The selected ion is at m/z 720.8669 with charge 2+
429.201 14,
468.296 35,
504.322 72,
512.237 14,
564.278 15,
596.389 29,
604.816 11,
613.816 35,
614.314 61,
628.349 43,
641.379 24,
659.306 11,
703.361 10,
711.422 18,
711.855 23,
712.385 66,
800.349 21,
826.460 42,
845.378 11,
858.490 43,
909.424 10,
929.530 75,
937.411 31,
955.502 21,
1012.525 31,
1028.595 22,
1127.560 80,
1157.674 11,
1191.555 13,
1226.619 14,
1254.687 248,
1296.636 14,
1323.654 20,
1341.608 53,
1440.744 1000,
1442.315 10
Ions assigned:
b4	429.20
y4	504.32
y10^2	564.28
y11-H2O^2	604.82
y11^2	613.82
y5	641.38
precursor-H2O^2	711.86
b8	800.35
y7	826.46
b9	937.41
y8	955.50
y9	1012.53
y10	1127.56
y11	1226.62
y12-H2O	1323.65
Peptide candidates:
1. VDVN(+0.98)GENAHPLFK [99%]
Mods: deamidation on N4 | Formula: C64H97N17O21 | Theoretical neutral mass: 1439.7045 Da | Precursor error: +10.2 ppm | Matched intensity: 20% | Backbone bonds with an ion: 7 of 12 | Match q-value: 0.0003 | Observed mass: 1439.719 Da

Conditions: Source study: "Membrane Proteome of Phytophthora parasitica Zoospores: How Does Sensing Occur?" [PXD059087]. The sample was obtained from Phytophthora nicotianae. Flagella and cell bodies separated, membrane proteins enriched (Mem-PER kit), SDS-PAGE gel bands trypsin-digested, C18 desalted; nanoElute C18 Aurora column, timsTOF Pro, positive DDA-PASEF, PEAKS label-free quantification. Sample details: material: zoospore flagella membrane fraction; time: zoospore stage; medium: V8 liquid medium, then 2% water agar for 7 days, zoospores released in water; extract: membrane-enriched (Mem-PER), SDS-PAGE gel band in-gel tryptic digest. Enzymatic digestion was performed using trypsin. Instrument = timsTOF Pro.